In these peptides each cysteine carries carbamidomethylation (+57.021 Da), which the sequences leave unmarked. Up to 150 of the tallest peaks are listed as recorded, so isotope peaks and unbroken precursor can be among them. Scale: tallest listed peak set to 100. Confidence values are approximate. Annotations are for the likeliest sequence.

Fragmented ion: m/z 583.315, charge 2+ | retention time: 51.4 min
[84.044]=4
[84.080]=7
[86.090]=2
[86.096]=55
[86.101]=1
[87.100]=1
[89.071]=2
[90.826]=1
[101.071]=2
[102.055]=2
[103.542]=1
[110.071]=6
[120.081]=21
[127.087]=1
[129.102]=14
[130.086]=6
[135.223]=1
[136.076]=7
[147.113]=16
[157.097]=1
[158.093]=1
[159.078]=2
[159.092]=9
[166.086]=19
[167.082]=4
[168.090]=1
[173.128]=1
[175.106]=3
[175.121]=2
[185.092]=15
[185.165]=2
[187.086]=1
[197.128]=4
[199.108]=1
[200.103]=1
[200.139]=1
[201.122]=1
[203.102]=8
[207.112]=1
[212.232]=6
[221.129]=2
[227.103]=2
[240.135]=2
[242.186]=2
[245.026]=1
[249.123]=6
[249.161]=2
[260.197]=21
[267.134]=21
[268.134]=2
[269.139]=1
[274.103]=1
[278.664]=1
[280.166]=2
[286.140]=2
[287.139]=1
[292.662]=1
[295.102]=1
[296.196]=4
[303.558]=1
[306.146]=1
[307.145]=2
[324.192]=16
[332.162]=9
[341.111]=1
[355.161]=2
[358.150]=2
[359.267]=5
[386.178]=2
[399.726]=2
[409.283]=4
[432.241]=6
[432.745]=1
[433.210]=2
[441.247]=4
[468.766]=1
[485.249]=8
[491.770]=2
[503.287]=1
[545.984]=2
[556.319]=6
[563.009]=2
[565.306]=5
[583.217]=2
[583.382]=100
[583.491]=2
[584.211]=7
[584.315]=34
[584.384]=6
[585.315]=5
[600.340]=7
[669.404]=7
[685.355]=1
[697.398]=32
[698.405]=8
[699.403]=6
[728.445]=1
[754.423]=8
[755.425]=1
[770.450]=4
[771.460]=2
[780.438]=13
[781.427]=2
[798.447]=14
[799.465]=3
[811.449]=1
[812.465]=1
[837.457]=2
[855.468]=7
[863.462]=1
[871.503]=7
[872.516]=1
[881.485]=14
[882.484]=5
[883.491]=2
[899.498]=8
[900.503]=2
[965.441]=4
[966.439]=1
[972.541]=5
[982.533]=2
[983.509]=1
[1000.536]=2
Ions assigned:
y1 +F: 166.086
y2 +T: 267.134
y7: 780.438
b3 +NRD: 386.178
b4 +V: 485.249
b5++ +V: 292.662
b6 +L: 697.398
b7 +T: 798.447
b7++: 399.726
b8 +T: 899.498
b9 +T: 1000.536
y2-H2O: 249.123
b7-NH3: 781.427
b8-H2O: 881.485
b8-H2O++: 441.247
b9-H2O: 982.533
b9-NH3: 983.509
b9-H2O++: 491.770
a6: 669.404
a7: 770.450
a8: 871.503
a9: 972.541
int TT-CO: 175.106
int TT-H2O: 185.092
int TT: 203.102
imm L/I: 86.096
imm F: 120.081
imm L/I 13C: 87.100
b6 13C: 698.405
b6 13C2: 699.403
a7 13C: 771.460
b8-H2O 13C: 882.484
b8-H2O 13C2: 883.491
b8 13C: 900.503
Top candidate: NRDVVLTTTF
Assignment confidence: 99%
Modified residues: none
Chemical formula: C51H84N14O17
Theoretical neutral mass: 1164.6139 Da
Cleavages seen: 7 of 9
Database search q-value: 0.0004
Source protein: Complement component C9 (C9, P02748)
Organism: Homo sapiens
Precursor neutral mass: 1164.615 Da
Termini: one end was not made by the enzyme
Stretches of unproven order: N1-D3

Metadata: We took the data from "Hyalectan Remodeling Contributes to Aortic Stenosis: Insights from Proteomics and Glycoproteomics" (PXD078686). The specimen is from Homo sapiens. Recorded for this sample: material: aortic valve leaflet; extract: 4 M guanidine hydrochloride extract (core matrisome), deglycosylated. Digestion: trypsin. Instrument used: Q Exactive HF. Fragmentation used: HCD.